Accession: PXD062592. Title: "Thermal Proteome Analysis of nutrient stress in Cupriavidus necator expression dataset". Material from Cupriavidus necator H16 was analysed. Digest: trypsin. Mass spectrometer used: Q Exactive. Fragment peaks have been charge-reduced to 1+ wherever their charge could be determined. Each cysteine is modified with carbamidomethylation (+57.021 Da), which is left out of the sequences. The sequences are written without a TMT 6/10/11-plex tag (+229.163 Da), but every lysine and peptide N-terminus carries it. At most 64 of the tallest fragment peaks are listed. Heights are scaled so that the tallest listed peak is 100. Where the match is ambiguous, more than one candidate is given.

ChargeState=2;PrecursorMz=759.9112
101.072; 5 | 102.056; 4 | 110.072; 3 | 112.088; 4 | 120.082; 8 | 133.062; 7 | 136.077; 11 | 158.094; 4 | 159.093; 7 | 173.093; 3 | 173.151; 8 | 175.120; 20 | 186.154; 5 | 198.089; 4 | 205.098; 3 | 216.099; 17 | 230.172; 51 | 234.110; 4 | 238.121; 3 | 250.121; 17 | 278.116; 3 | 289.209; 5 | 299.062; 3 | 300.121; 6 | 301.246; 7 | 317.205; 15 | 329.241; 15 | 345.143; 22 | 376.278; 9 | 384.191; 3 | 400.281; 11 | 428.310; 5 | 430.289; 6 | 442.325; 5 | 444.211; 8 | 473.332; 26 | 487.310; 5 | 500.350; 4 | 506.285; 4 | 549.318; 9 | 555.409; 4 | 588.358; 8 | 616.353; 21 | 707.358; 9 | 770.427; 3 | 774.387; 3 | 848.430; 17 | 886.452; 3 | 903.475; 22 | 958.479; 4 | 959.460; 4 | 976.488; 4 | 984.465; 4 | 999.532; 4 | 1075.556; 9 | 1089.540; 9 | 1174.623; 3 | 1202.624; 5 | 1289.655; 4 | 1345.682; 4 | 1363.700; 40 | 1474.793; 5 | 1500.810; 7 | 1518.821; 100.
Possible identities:
#1 SIGEPGTQLTMR - 0.99
Modified residues: only the fixed ones
Molecular formula: C61[13C]4H112N17[15N]O21S
Bonds covered: 7 of 11
Protein: DNA-directed RNA polymerase subunit beta' (rpoC, Q0K607)
Protein positions: 928-939
Species: Cupriavidus necator
Precursor neutral mass: 1517.808 Da
Residues the ladder does not order: P5-G6, T7-Q8, L9-M11
Identified fragments:
175.12,y(1)
903.48,y(8)
1089.54,y(10)
1202.62,y(11)
317.21,b(1)
430.29,b(2)
487.31,b(3)
616.35,b(4)
770.43,b(6)
999.53,b(8)
158.09,y(1)-NH3
886.45,y(8)-NH3
289.21,a(1)
588.36,a(4)
1518.82,p
101.07,Q immonium
102.06,E immonium
112.09,R-NH3 immonium
230.17,cleaved tag